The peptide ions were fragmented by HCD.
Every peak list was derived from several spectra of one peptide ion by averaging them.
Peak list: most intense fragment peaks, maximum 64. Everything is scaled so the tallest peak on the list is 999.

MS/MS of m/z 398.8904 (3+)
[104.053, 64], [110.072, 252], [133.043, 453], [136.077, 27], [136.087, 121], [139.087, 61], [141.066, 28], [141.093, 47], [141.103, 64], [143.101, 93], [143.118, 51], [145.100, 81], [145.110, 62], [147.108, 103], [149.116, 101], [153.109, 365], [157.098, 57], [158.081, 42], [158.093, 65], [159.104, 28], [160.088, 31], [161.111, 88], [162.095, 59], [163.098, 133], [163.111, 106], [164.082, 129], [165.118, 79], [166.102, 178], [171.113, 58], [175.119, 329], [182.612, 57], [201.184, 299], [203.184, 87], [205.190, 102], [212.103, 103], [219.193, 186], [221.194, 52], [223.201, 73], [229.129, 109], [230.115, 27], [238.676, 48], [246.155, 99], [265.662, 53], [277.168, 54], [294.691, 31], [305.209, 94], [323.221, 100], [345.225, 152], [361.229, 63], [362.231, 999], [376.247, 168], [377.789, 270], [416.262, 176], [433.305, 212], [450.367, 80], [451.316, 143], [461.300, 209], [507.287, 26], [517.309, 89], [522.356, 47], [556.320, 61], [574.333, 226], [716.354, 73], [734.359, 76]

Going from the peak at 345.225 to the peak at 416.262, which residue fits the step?
The match is alanine (A): gap 71.037, residue mass 71.037.

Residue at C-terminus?
It is arginine (R).

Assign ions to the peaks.
133.043	imm(C(cam))
158.093	y1-NH3
175.119	y1
212.103	int. GTA-H2O
229.129	y2-NH3
230.115	int. GTA
246.155	y2
305.209	tag ion
345.225	y3
362.231	b1
416.262	y4
433.305	a2
461.300	b2
517.309	y5
556.320	y6-H2O
574.333	y6
716.354	y7-H2O
734.359	y7

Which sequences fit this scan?
(+304.21)-GVC(+57.02)GTAVAR, probability 99%

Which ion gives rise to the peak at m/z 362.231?
m/z 362.231 corresponds to b1, i.e. the first residue (G), charge 1+.

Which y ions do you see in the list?
y1, y2, y3, y4, y5, y6 and y7.

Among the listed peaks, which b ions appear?
b1 and b2.

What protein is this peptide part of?
Free methionine-R-sulfoxide reductase (msrC, P76270), residues 74 to 82.